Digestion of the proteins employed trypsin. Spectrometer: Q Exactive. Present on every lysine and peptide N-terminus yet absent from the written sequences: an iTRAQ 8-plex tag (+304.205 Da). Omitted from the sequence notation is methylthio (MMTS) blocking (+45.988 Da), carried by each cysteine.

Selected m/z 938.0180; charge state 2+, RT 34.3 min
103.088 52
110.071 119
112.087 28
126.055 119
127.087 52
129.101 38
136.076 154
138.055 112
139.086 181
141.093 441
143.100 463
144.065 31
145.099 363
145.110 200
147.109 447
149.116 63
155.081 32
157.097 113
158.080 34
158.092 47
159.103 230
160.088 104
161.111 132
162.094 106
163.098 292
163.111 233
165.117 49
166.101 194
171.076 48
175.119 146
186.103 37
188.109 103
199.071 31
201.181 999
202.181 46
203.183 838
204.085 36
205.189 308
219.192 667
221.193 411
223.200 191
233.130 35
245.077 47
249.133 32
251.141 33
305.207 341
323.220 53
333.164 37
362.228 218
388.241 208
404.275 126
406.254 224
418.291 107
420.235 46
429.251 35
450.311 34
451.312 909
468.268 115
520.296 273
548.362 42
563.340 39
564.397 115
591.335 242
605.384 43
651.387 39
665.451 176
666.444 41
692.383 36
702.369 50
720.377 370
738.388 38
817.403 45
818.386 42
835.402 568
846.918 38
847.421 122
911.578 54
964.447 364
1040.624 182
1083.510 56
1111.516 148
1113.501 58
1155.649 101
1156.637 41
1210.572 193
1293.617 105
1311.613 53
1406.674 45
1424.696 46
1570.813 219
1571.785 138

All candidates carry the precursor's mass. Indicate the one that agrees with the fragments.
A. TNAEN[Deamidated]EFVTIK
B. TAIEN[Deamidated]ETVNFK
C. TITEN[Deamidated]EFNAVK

A, peptide TNAEN[Deamidated]EFVTIK. The number of matched b and y ions is 16 for A, 4 for B and 3 for C.

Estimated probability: 0.99
Marked peaks: y1 = 451.31; y2 = 564.40; y3 = 665.45; y5 = 911.58; y6 = 1040.62; y7 = 1155.65; b1 = 406.25; b2 = 520.30; b3 = 591.34; b4 = 720.38; b5 = 835.40; b6 = 964.45; b7 = 1111.52; b8 = 1210.57; b9 = 1311.61; b10 = 1424.70; b4-H2O = 702.37; b5-H2O = 817.40; b5-NH3 = 818.39; b9-H2O = 1293.62; b10-H2O = 1406.67; a3 = 563.34; a4 = 692.38; a7 = 1083.51; whole tag = 305.21